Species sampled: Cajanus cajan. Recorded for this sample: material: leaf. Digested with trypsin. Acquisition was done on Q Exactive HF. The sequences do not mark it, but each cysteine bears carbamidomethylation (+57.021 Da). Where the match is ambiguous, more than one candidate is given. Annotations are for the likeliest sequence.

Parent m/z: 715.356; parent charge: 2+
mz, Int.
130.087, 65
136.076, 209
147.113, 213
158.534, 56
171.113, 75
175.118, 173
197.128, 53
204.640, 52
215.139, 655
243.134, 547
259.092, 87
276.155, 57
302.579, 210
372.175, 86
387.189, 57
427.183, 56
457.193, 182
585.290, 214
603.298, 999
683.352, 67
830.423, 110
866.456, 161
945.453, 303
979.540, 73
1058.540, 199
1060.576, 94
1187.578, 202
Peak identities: 603.298 (y5), 215.139 (a2), 243.134 (b2), 945.453 (y8), 585.290 (y5-H2O), 147.113 (y1), 1187.578 (y10), 1058.540 (y9), 457.193 (internal-PTEE), 830.423 (y7), 259.092 (internal-EE), 372.175 (b3), 130.087 (y1-NH3), 387.189 (y3-H2O), 276.155 (y2)
Candidates:
* LEELDNLPTEEK	99%
Mods: none
Calculated monoisotopic mass: 1428.6984 Da
Intensity explained: 76%
Backbone bonds with an ion: 7 of 11
Protein: fructose-bisphosphatase (KK1_023618, A0A151T296)
Location: 197-208
Organism: Cajanus cajan
Precursor neutral mass: 1428.697 Da
Residues whose order the peaks leave open: L1-E2, N6-L7, P8-E10